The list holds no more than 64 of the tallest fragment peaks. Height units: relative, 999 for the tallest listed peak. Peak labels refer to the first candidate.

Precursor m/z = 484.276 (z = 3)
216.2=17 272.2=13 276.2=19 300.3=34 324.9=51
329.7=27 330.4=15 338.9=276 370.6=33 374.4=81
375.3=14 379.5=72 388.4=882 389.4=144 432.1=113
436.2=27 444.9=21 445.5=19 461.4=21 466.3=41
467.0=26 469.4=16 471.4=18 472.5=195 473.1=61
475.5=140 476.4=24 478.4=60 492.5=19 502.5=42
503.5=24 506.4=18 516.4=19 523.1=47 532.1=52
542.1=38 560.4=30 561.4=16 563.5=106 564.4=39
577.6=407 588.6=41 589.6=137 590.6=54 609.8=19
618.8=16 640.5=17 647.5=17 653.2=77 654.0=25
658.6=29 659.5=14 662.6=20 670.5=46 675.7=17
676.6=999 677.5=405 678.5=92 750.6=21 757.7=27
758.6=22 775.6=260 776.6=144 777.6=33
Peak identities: {"y3": 389.4, "y4": 502.5, "y5": 589.6, "b5": 563.5, "b8++": 432.1, "b9++": 475.5, "b10++": 532.1, "b11++": 588.6, "y6++ or b6++": 338.9, "y7++ or b7++": 388.4, "y6 or b6": 676.6, "y7 or b7": 775.6, "b5 iso1": 564.4, "y5 iso1": 590.6}
Peptide: SKFEALVSSLIEK (prob. 99%)
Modified residues: none
Calculated mass: 1449.8079 Da
Explained intensity: 56%
Backbone bonds with an ion: 5 of 12
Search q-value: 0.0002
Protein match: Uncharacterized protein (SELMODRAFT_168287, D8R6D5)
Protein's organism: Selaginella moellendorffii

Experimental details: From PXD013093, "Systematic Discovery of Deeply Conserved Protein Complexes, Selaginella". The sample under study is from Selaginella moellendorffii. Conditions of this sample: run type: fraction series; material: green tissue; extract: native protein extract, size exclusion chromatography; fraction: SEC fraction 23. The enzyme used for digestion was trypsin. These spectra were measured on Orbitrap Fusion Lumos. MS2 resolution: low (0.5 m/z tolerance).